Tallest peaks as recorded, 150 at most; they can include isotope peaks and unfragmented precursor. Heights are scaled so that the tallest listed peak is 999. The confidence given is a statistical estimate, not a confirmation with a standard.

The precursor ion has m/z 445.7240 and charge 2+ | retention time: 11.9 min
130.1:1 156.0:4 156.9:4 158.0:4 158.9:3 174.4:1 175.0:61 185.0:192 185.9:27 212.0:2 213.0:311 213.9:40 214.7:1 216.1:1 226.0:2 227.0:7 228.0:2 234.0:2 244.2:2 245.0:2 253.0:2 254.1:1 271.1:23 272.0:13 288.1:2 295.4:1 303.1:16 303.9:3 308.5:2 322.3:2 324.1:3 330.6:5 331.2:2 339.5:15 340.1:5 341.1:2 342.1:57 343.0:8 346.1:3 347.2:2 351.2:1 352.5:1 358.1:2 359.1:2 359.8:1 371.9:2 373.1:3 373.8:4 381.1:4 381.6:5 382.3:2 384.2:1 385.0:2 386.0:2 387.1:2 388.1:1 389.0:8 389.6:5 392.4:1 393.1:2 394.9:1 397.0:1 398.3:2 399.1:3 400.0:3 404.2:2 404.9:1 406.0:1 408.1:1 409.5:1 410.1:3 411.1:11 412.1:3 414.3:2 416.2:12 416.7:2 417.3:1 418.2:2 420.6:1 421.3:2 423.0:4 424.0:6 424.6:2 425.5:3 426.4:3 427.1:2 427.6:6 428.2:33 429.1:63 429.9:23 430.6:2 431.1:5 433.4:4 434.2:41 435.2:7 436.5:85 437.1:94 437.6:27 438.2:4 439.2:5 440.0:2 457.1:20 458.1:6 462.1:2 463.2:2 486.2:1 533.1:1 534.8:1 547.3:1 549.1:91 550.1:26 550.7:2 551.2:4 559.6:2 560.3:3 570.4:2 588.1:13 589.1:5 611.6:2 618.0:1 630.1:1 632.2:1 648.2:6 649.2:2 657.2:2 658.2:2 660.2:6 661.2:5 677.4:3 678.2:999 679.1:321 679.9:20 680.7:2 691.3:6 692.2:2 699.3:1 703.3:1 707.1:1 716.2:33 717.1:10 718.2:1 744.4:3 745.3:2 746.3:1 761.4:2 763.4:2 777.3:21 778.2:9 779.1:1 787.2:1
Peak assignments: y(1) at 175.0, a(2) at 185.0, b(2) at 213.0, b(3) at 342.1, a(4) at 429.1, y(3) at 434.2, y(3) 13C at 435.2, precursor-H2O^2 at 436.5, b(4) at 457.1, b(4) 13C at 458.1, y(4) at 549.1, y(4) 13C at 550.1, y(5) at 678.2, y(5) 13C at 679.1, b(6) at 716.2, b(6) 13C at 717.1, y(6) at 777.3, y(6) 13C at 778.2
Sequence: LVEDMQR
Assignment confidence: 0.99
Alternative assignments: none
Mods: none
Molecular formula: C36H63N11O13S
Mass error: +0.8 ppm
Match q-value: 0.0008
Specificity: one end was not made by the enzyme

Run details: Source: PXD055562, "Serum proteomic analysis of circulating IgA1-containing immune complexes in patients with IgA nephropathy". The sample under study is from Homo sapiens. Conditions of this sample: material: blood serum; extract: IgA1 immune complex fraction. Enzyme used for proteolysis: trypsin. Instrument for these spectra: LTQ Orbitrap Velos. Fragment masses are of low resolution, good to about 0.5 m/z.